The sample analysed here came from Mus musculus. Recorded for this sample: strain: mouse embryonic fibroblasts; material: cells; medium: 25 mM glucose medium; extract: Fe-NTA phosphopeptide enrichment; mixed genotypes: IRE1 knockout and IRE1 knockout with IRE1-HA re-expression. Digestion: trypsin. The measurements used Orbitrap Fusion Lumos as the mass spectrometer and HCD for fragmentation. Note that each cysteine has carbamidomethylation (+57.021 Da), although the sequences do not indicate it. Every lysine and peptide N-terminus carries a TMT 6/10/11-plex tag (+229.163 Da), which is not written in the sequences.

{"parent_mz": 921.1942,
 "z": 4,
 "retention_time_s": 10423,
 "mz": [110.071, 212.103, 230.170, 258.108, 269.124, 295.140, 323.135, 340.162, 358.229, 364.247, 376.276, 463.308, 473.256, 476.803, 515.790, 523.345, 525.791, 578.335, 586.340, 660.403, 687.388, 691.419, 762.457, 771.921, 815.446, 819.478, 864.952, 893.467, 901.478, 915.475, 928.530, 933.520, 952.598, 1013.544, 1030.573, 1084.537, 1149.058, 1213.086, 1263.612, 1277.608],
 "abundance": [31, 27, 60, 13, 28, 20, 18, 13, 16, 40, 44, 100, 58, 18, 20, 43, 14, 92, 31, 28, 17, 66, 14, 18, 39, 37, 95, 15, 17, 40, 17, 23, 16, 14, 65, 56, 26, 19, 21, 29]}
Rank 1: QDITQLEESIRADTPS[Phospho]GDEQEPNGALDSK - favoured or QDITQLEESIRADT[Phospho]PSGDEQEPNGALDSK - outside chance
Positional isomers that this scan does not fully resolve.
Protein: SRSF protein kinase 1 (Srpk1, O70551)
Species: Mus musculus
Observed mass: 3680.748 Da
Fragment ions, assuming the first:
y1: 376.276
y2: 463.308
y3: 578.335
y4: 691.419
y5: 762.457
y6: 819.478
y7: 933.520
y8: 1030.573
y8²⁺: 515.790
b1: 358.229
b2: 473.256
b3: 586.340
b4: 687.388
b5: 815.446
b6: 928.530
b11²⁺: 771.921
b13²⁺: 864.952
b14²⁺: 915.475
y8-NH3: 1013.544
b18-H3PO4²⁺: 1084.537
b19-H3PO4²⁺: 1149.058
b20-H3PO4²⁺: 1213.086
b21-H3PO4²⁺: 1277.608
int. PN: 212.103
int. EQ: 258.108
int. PNG: 269.124
int. PNGA: 340.162
cleaved tag: 230.170